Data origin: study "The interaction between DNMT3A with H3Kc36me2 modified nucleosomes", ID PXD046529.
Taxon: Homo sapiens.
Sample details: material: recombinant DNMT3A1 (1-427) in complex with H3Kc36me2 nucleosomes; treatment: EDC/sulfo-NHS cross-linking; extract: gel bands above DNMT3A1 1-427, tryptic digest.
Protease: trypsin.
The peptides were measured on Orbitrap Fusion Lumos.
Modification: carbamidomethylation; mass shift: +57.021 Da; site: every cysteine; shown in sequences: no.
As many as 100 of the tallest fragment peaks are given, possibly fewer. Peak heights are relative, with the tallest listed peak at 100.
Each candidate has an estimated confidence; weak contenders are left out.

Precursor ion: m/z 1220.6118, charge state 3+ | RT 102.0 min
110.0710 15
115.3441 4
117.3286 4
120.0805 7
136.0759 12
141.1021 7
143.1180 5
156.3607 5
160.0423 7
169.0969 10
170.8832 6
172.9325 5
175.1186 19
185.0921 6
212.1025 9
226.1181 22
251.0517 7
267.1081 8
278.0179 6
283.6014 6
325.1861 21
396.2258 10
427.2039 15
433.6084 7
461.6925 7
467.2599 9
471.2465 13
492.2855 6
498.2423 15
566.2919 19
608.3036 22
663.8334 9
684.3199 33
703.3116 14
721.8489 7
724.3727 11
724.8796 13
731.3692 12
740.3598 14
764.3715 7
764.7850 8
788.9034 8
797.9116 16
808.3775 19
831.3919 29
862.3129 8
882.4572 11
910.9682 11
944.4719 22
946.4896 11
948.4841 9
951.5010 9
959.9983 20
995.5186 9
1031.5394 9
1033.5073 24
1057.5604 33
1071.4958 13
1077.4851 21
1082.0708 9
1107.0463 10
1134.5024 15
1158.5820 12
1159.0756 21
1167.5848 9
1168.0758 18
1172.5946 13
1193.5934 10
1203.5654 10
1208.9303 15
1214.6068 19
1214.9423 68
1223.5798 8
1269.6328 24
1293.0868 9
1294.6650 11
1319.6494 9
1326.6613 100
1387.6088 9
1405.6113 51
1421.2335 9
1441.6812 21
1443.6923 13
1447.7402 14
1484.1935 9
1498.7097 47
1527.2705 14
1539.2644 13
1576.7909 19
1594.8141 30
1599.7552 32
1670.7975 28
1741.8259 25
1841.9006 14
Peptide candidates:
#1 (ac)-VTVEHPDKLEEKFPQVAATGDGPDIIFWAHDR - 60%
#2 VTVEHPDK(ac)LEEKFPQVAATGDGPDIIFWAHDR - 15%
These differ only in where the modification sits.
Measured neutral mass: 3658.814 Da
Interpreted peaks for the first candidate: 1326.6613 is y11 | 1214.9423 is parent-NH3³⁺ | 1498.7097 is y13 | 1057.5604 is y8 | 684.3199 is y5 | 1599.7552 is y14 | 1594.8141 is b13 | 831.3919 is y6 | 1670.7975 is y15 | 1741.8259 is y16 | 1033.5073 is y19²⁺ | 1269.6328 is y10 | 608.3036 is b5 | 944.4719 is y7 | 226.1181 is internal-PQ | 1441.6812 is y12 | 1159.0756 is b21-NH3²⁺ | 325.1861 is internal-PQV | 959.9983 is b16²⁺ | 175.1186 is y1 | 1576.7909 is b13-H2O | 1214.6068 is parent-H2O³⁺ | 797.9116 is b13²⁺ | 498.2423 is y4 | 427.2039 is y3 | 110.0710 is imm H | 1447.7402 is b12 | 724.8796 is b12²⁺ isotope | 471.2465 is b4 | 1172.5946 is y9 | 1158.5820 is b21-H2O²⁺ | 724.3727 is b12²⁺ | 1107.0463 is y20²⁺ | 396.2258 is internal-PQVA | 1319.6494 is b11 | 995.5186 is b17²⁺ | 948.4841 is b8 | 1167.5848 is b21²⁺ | 663.8334 is y11²⁺ | 467.2599 is internal-PQVAA | 788.9034 is b13-H2O²⁺ | 267.1081 is internal-EH | 120.0805 is imm F